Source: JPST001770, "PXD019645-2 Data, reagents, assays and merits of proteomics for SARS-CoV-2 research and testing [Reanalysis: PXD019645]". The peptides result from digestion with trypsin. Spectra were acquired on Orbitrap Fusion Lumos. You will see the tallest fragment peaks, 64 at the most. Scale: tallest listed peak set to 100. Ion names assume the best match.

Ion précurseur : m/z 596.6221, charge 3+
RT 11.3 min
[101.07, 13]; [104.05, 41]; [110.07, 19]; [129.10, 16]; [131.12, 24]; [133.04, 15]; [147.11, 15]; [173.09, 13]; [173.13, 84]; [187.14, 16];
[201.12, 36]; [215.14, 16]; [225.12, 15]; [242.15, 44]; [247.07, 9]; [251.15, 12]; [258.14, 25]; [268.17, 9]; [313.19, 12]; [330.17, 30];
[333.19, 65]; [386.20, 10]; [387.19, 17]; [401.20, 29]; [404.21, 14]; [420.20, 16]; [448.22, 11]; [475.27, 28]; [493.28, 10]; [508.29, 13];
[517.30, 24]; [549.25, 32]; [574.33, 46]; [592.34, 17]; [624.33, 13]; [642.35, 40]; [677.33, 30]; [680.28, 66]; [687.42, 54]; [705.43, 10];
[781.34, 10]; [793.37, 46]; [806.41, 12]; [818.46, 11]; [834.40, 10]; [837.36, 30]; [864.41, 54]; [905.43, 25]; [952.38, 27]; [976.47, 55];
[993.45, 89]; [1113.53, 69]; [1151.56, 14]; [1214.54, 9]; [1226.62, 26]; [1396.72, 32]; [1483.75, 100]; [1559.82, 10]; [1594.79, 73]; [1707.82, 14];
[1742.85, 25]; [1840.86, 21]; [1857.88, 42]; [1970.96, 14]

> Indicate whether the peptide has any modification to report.
Yes, the peptide is modified: carbamidomethylation on C9 and carbamidomethylation on C10.

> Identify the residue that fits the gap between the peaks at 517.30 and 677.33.
The gap amounts to 160.03; the matching residue is cysteine (C) with carbamidomethylation at residue mass 160.03.

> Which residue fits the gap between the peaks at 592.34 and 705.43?
Measured gap 113.09 versus residue mass 113.08: a match to leucine or isoleucine (L/I).

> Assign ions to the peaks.
147.11 is y1 +K; 404.21 is y3 +QE; 517.30 is y4 +L; 677.33 is y5 +C(cam); 837.36 is y6 +C(cam); 952.38 is y7 +D; 493.28 is b4; 592.34 is b5 +V; 705.43 is b6 +L; 129.10 is y1-H2O; 258.14 is y2-H2O; 386.20 is y3-H2O; 387.19 is y3-NH3; 330.17 is y5-H2O^2; 225.12 is b2-H2O; 475.27 is b4-H2O; 574.33 is b5-H2O; 687.42 is b6-H2O; 818.46 is b7-H2O; 215.14 is a2; 101.07 is imm(Q); 104.05 is imm(M); 110.07 is imm(H); 133.04 is imm(C(cam))

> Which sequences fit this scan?
* EIIHVLMDC(cam)C(cam)LQEK (confidence 0.99)